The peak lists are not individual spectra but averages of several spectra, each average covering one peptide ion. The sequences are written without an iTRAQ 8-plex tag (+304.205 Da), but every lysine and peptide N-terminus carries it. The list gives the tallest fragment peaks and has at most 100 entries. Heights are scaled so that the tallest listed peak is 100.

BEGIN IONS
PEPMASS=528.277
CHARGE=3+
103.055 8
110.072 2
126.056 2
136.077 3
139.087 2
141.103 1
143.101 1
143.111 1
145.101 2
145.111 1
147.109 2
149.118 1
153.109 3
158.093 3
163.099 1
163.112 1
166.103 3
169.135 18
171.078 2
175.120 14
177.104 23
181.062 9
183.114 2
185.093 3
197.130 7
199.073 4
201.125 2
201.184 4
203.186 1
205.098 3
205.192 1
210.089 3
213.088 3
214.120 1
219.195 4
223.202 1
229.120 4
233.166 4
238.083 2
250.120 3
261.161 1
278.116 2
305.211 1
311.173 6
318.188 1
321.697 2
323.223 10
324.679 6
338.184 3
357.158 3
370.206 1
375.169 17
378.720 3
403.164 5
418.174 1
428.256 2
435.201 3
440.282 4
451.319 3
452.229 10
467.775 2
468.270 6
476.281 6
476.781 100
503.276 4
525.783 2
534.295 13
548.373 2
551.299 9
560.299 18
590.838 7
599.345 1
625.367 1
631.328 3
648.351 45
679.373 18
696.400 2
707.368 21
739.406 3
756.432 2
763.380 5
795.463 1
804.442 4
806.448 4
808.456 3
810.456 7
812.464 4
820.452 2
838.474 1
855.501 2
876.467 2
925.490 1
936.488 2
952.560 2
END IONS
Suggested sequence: Q[Gln->pyro-Glu]SGFLDPVNYR
Reliability: very strong, 99%
Runners-up: none close
Mods: cyclisation to pyroglutamate on Q1
Backbone bonds with an ion: 9 of 10
Taxon: Escherichia coli
Residues the ladder does not order: Q1-S2
Labelled peaks: 136.08 (immonium Y); 158.09 (y1-NH3); 175.12 (y1); 305.21 (cleaved tag); 311.17 (internal PVN); 318.19 (internal GFL); 324.68 (y5++); 338.18 (y2); 435.20 (y3-NH3); 452.23 (y3); 503.28 (b2); 551.30 (y4); 560.30 (b3); 631.33 (y5-NH3); 648.35 (y5); 679.37 (a4); 707.37 (b4); 763.38 (y6); 820.45 (b5); 876.47 (y7)

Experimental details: Sample source (organism): Escherichia coli. Fragmented by HCD.